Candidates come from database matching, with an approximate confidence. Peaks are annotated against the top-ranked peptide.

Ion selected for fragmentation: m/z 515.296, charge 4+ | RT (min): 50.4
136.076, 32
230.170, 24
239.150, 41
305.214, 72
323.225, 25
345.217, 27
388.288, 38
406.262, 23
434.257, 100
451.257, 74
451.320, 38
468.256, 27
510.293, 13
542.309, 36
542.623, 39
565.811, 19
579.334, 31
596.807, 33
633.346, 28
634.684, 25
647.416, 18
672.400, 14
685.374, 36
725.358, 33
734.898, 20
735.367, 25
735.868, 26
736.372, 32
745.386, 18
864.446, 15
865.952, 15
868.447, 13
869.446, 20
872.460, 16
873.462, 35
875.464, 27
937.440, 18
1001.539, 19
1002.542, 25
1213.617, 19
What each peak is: y1 451.320, y7 2+ 579.334, y9 2+ 685.374, y11 3+ 542.309, b1 434.257, b3 2+ 345.217, b5 2+ 451.257, b7 2+ 565.811, y3-NH3 647.416, b3-NH3 672.400, a1 406.262, internal VRPD 468.256, immonium Y 136.076, tag ion 305.214
Likeliest peptide: (tmtpro)-EVRPDTQYTGRK(tmtpro) (99%)
Elemental formula: C77[13C]14H150N22[15N]4O27
Calculated monoisotopic mass: 2057.1515 Da
Bond coverage: 5 of 11
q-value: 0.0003
From protein: 18S rRNA (guanine-N(7))-methyltransferase (Bud23, Q9CY21)
Residues: 265-276
Organism: Mus musculus
Residues the ladder does not order: V2-R3, P4-D5, T6-Q7, Y8-R11

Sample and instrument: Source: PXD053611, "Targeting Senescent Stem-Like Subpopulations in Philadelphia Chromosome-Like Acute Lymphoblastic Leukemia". Material from Mus musculus was analysed. Conditions of this sample: run type: fraction series; material: leukemia cells from xenograft; health: CRLF2-rearranged Ph-like B-cell acute lymphoblastic leukemia; treatment: ruxolitinib in vivo; extract: TiO2 phosphopeptide enrichment; mixed channels: ruxolitinib 0, 3, 7, 28, 56 days in two xenograft models; fraction: 20. Protein digestion was performed with trypsin. Mass spectrometer Q Exactive HF, fragmentation HCD.